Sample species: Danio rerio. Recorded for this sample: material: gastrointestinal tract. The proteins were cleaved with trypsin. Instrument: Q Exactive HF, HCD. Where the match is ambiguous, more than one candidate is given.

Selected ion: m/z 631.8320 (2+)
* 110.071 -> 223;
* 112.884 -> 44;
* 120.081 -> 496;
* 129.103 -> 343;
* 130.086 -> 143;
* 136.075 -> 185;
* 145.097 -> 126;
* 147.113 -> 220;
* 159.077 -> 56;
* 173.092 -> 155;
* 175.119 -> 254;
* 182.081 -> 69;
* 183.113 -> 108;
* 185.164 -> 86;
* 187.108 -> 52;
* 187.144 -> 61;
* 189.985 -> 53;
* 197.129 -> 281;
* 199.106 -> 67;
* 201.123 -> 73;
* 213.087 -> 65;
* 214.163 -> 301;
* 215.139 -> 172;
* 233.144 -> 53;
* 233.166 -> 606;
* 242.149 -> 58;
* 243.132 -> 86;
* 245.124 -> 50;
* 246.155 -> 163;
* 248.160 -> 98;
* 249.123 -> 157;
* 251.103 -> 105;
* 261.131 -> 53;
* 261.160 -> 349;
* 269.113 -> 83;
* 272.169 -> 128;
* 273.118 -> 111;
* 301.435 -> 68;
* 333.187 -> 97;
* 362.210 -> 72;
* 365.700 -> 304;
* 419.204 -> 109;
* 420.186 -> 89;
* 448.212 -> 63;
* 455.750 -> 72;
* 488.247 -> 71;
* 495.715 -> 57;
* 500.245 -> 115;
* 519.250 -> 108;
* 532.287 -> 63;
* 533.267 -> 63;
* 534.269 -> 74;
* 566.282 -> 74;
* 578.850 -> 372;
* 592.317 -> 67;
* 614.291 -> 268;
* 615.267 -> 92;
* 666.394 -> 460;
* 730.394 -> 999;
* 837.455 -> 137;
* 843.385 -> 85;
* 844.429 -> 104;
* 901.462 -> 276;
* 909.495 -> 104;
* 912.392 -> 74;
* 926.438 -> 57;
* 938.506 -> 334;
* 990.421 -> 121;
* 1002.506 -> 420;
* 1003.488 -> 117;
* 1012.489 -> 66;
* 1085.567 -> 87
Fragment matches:
- 175.119: y1 +R
- 272.169: y2 +P
- 419.204: y3 +M(ox)
- 532.287: y4 +I
- 730.394: y6 +PT
- 365.700: y6++
- 844.429: y7 +N
- 901.462: y8 +G
- 1002.506: y9 +T
- 261.160: b2 +IF
- 362.210: b3 +T
- 533.267: b5 +GN
- 666.394: y6-CH4SO
- 837.455: y8-CH4SO
- 938.506: y9-CH4SO
- 566.282: y10-H2O++
- 233.166: a2
- 273.118: internal-TGN
- 420.186: internal-FTGN
- 120.081: imm F
Likeliest peptide: IFTGNPTIM(ox)PR (0.99)
Modifications: oxidation on M9
Elemental formula: C56H91N15O16S
Calculated mass: 1261.6489 Da
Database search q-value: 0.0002
Protein match: Peroxisomal N(1)-acetyl-spermine/spermidine oxidase (paox, B8JJQ4)
Protein's organism: Danio rerio
Precursor neutral mass: 1261.649 Da